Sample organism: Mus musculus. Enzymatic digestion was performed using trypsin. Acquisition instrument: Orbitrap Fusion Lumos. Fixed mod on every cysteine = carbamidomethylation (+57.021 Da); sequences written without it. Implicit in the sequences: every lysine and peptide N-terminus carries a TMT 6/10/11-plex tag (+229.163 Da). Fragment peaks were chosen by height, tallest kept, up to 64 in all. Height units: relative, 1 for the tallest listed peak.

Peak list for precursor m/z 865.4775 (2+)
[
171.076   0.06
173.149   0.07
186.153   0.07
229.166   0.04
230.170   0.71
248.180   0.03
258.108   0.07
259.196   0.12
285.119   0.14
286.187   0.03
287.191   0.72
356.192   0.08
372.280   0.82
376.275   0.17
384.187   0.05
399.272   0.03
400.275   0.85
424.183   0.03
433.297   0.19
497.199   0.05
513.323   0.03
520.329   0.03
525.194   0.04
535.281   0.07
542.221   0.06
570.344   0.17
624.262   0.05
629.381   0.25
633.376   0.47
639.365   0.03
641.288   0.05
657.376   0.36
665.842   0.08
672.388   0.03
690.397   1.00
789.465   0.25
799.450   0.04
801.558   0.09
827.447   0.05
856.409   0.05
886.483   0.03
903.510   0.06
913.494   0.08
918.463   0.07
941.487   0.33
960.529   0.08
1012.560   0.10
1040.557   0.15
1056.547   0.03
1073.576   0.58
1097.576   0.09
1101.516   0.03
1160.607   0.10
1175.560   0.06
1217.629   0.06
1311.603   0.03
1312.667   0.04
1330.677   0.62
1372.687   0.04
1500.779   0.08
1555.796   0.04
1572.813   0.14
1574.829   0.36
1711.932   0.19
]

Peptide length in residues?
14 residues.

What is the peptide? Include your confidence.
GLP(+15.99)GSP(+15.99)GNVGP(+15.99)SGK [high, 90%]

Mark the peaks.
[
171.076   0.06 internal P(+15.99)G
173.149   0.07 n/a
186.153   0.07 n/a
229.166   0.04 n/a
230.170   0.71 whole tag
248.180   0.03 n/a
258.108   0.07 internal P(+15.99)GS
259.196   0.12 a_1
285.119   0.14 internal P(+15.99)GN
286.187   0.03 n/a
287.191   0.72 b_1
356.192   0.08 n/a
372.280   0.82 a_2
376.275   0.17 y_1
384.187   0.05 internal P(+15.99)GNV
399.272   0.03 n/a
400.275   0.85 b_2
424.183   0.03 n/a
433.297   0.19 y_2
497.199   0.05 n/a
513.323   0.03 b_3
520.329   0.03 y_3
525.194   0.04 n/a
535.281   0.07 n/a
542.221   0.06 internal P(+15.99)GSP(+15.99)GN
570.344   0.17 b_4
624.262   0.05 n/a
629.381   0.25 a_5
633.376   0.47 y_4
639.365   0.03 b_5-H2O
641.288   0.05 n/a
657.376   0.36 b_5
665.842   0.08 y_12²⁺
672.388   0.03 y_5-H2O
690.397   1.00 y_5
789.465   0.25 y_6
799.450   0.04 a_7
801.558   0.09 n/a
827.447   0.05 b_7
856.409   0.05 n/a
886.483   0.03 y_7-NH3
903.510   0.06 y_7
913.494   0.08 a_8
918.463   0.07 n/a
941.487   0.33 b_8
960.529   0.08 y_8
1012.560   0.10 a_9
1040.557   0.15 b_9
1056.547   0.03 y_9-NH3
1073.576   0.58 y_9
1097.576   0.09 b_10
1101.516   0.03 n/a
1160.607   0.10 y_10
1175.560   0.06 n/a
1217.629   0.06 y_11
1311.603   0.03 n/a
1312.667   0.04 y_12-H2O
1330.677   0.62 y_12
1372.687   0.04 n/a
1500.779   0.08 n/a
1555.796   0.04 n/a
1572.813   0.14 n/a
1574.829   0.36 n/a
1711.932   0.19 n/a
]

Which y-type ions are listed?
y1, y2, y3, y4, y5, y6, y7, y8, y9, y10, y11 and y12.